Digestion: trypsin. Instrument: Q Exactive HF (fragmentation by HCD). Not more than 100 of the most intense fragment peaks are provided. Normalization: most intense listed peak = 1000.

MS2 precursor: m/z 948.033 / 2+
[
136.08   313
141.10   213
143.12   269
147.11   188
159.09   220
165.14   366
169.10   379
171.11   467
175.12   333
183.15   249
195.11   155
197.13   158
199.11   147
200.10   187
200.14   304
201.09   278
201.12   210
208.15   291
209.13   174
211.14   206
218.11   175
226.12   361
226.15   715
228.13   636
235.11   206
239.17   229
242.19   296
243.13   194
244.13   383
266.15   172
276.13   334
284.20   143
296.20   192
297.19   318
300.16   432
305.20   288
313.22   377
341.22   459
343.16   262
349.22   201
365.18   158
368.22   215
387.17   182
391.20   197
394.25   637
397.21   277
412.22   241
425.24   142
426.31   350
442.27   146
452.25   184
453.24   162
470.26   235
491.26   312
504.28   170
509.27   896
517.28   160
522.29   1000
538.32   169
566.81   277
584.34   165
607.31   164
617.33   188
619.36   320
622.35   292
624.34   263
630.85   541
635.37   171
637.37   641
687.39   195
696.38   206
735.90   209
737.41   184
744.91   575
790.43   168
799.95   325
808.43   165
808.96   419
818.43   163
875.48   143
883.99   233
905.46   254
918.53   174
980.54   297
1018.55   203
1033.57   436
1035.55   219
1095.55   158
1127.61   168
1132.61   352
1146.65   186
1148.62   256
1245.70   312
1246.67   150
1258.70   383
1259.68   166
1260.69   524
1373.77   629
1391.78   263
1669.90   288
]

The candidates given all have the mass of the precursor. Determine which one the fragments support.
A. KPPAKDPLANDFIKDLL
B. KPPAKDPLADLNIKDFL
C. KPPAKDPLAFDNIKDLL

B, namely KPPAKDPLADLNIKDFL. Series b and y, matched ions: 7 for A, 17 for B and 7 for C.

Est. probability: 0.99
Fragment ions: 208.15 b2-H2O | 209.13 b2-NH3 | 226.15 b2 | 266.15 int PPA | 297.19 int PAK | 300.16 int LAD | 305.20 b3-H2O | 341.22 int LNI | 343.16 int DLN | 391.20 int KDF | 394.25 b4 | 397.21 int DPLA | 412.22 int PAKD | 504.28 y4-H2O | 509.27 int PPAKD | 517.28 b10++ | 522.29 y4 | 619.36 b6-H2O | 622.35 b12-NH3++ | 630.85 b12++ | 635.37 y5 | 637.37 b6 | 687.39 b13++ | 799.95 b15-H2O++ | 808.96 b15++ | 875.48 y16-NH3++ | 883.99 y16++ | 918.53 b9 | 1033.57 b10 | 1146.65 b11 | 1258.70 y11 | 1260.69 b12 | 1373.77 b13 | 1669.90 y15